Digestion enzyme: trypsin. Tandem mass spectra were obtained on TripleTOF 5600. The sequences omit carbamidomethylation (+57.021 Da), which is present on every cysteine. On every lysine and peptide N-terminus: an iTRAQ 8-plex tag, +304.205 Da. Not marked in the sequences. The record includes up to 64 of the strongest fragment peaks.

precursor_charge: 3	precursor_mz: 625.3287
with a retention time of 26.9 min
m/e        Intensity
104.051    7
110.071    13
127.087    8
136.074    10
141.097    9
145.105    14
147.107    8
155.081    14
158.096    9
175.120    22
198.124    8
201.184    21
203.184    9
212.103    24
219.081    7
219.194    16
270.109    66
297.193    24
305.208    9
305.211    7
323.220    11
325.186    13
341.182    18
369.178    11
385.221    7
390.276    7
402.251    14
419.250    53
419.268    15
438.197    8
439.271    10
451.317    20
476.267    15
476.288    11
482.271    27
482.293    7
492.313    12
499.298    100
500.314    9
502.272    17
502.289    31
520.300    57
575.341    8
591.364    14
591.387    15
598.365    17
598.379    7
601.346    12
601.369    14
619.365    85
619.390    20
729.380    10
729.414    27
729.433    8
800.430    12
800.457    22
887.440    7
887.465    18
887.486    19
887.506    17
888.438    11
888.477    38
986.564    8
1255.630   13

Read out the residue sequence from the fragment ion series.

The neutral mass of the precursor (m/z 625.3287, 3+) is 1872.964 Da.

Start at 19.018 (water plus a proton) and follow the y series from the C-terminus:
y1 175.120: +156.102 = R
y? 402.251: +227.131 = a gap that may be A + R, or L/I + N, or Q + V (this step gives no order)
y? 499.298: +97.047 = P
y? 598.365: +99.067 = V
y? 729.414: +131.049 = M
y? 800.457: +71.043 = A
y? 887.486: +87.029 = S
y? 986.564: +99.078 = V
The whole peptide (MH+) lies 887.41 above the last y ion, matching a gap, left open

b series (read from the N-terminus; start 1.007, a proton):
b1 419.250: +418.243 = N with the terminal +304.21
b2 520.300: +101.050 = T
b3 619.365: +99.065 = V
b? 888.477: +269.112 = a gap, left open

Reading, N- to C-terminus: NTV(269.112 Da)VSAMVP(227.131 Da)R (unresolved stretches are given as masses).

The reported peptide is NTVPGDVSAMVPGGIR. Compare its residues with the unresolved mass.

PGD accounts for the 269.112 gap (calc. 269.101).
GGI accounts for the 227.131 gap (calc. 227.127).
The peptide's calculated mass is 1873.003 Da.

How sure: 0.99
Fragment assignments: 104.051 (imm M), 127.087 (internal PG-CO), 155.081 (internal PG), 175.120 (y1), 212.103 (internal PGG), 270.109 (internal PGD), 325.186 (internal PGGI), 369.178 (internal VPGD), 385.221 (y4-NH3), 402.251 (y4), 419.250 (b1), 482.271 (y5-NH3), 492.313 (a2), 499.298 (y5), 502.289 (b2-H2O), 520.300 (b2), 591.387 (a3), 598.365 (y6), 601.369 (b3-H2O), 619.365 (b3), 729.414 (y7), 800.457 (y8), 887.486 (y9), 888.477 (b6), 986.564 (y10), 1255.630 (y13)